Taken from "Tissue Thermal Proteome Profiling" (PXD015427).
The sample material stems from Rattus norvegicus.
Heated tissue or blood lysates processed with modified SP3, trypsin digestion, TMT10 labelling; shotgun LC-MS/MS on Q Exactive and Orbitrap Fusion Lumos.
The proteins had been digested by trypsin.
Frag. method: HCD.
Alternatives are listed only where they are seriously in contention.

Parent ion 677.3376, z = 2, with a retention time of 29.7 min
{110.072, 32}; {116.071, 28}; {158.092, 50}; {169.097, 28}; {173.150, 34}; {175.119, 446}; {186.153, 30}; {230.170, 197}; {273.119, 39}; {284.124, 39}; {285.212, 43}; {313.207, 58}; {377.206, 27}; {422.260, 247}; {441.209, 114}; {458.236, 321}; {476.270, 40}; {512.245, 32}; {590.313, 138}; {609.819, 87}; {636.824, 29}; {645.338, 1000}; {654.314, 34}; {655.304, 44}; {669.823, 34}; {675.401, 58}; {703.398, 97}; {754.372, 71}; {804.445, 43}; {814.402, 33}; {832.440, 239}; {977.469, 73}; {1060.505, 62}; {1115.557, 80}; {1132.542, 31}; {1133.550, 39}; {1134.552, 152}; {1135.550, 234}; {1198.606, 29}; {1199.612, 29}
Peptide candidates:
1. [+229.1629]-M[+15.9949]YNIEPADR, 99%
Mass error: +0.7 ppm; Intensity explained: 67%; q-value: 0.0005; Protein's organism: Rattus norvegicus; Neutral mass: 1352.661 Da; Stretches of unproven order: I4-E5, P6-D8
Assigned peaks: y1-17 = 158.092, y1 = 175.119, whole tag = 230.170, y2-17 = 273.119, PAD internal = 284.124, b1 = 377.206, y4-17 = 441.209, y4 = 458.236, b2-64 = 476.270, b3-64 = 590.313, precursor-64^2 = 645.338, b3 = 654.314, b4-64 = 703.398, y7 = 814.402, b5-64 = 832.440, y8 = 977.469, b8-64 = 1115.557